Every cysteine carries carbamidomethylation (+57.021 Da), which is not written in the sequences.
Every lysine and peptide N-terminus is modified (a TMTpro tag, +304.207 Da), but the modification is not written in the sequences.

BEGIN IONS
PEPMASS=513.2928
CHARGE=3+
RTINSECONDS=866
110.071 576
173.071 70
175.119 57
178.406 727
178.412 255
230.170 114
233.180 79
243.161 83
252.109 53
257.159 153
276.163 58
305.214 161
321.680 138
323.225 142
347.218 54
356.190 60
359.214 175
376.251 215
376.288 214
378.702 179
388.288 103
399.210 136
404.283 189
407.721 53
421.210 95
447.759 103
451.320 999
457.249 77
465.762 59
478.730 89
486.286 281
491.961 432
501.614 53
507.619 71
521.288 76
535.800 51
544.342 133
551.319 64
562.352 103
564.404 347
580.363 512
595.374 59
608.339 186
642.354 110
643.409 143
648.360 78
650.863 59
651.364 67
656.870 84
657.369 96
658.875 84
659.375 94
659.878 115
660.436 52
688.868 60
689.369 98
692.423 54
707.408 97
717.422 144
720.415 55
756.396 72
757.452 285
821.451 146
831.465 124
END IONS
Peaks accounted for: 451.320 -> y1 | 580.363 -> y2 | 717.422 -> y3 | 359.214 -> y3²⁺ | 831.465 -> y4 | 404.283 -> b1 | 551.319 -> b2 | 608.339 -> b3 | 707.408 -> b4 | 821.451 -> b5 | 562.352 -> y2-H2O | 407.721 -> y4-NH3²⁺ | 544.342 -> b3-CH4SO | 643.409 -> b4-CH4SO | 757.452 -> b5-CH4SO | 376.288 -> a1 | 491.961 -> p-CH4SO³⁺ | 507.619 -> p-NH3³⁺ | 110.071 -> imm H | 305.214 -> tag ion
Likeliest peptide: VM[+15.9949]GVNHEK - firm
Mods: oxidation on M2
Elemental formula: C54[13C]14H114N14[15N]4O19S
Calculated mass: 1536.8579 Da
Precursor error: -0.9 ppm
Explained intensity: 48%
Bond coverage: 7 of 7
From protein: Glyceraldehyde-3-phosphate dehydrogenase (GAPDH, P04406)
Taxon: Homo sapiens
Observed mass: 1536.857 Da

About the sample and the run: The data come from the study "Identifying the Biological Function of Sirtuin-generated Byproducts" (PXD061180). Sample species: Homo sapiens. Conditions of this sample: strain: HCT116; material: cell lysate; extract: soluble fraction after 48-58 °C heat gradient; multiplexed treatments: water control, O-acetyl-ADP-ribose, ADP-ribose, nicotinamide, NAD, AMP (1 mM each). For digestion, trypsin was used. Run on Orbitrap Fusion Lumos, fragmented with HCD.